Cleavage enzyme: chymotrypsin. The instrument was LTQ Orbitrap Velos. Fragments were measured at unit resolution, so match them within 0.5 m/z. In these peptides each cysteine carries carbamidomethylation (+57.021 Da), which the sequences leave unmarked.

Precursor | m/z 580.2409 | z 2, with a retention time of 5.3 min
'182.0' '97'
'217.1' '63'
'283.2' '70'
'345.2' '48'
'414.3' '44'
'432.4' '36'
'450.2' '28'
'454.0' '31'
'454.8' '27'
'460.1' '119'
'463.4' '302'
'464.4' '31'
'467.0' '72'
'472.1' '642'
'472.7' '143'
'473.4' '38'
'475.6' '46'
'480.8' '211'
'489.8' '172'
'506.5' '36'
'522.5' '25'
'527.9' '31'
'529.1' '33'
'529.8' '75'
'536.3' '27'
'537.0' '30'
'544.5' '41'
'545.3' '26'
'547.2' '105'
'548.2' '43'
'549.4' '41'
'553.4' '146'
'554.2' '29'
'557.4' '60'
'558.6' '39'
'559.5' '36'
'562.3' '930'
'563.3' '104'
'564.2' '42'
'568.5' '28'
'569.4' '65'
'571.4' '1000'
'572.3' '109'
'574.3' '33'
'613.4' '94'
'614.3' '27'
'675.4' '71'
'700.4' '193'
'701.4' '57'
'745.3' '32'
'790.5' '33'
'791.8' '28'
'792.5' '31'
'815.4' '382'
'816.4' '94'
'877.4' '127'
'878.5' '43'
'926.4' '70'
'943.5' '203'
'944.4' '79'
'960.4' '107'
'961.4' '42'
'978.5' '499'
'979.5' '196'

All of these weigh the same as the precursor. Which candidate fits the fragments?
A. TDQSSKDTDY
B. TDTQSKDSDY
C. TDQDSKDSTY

(C)

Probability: 99%
Assignments:
571.4  prec-H2O++
472.1  y8++
978.5  b9+
815.4  y7+
463.4  y8-H2O++
943.5  y8+
979.5  b9+ isotope
700.4  y6+
489.8  b9++
877.4  b8+
460.1  b4+
960.4  b9-H2O+
547.2  b5+
182.0  y1+
816.4  y7+ isotope
613.4  y5+
944.4  y8+ isotope
529.8  y9++
675.4  b6+
283.2  y2+
926.4  y8-NH3+
217.1  b2+
701.4  y6+ isotope
345.2  b3+
878.5  b8+ isotope
548.2  b5+ isotope
614.3  y5+ isotope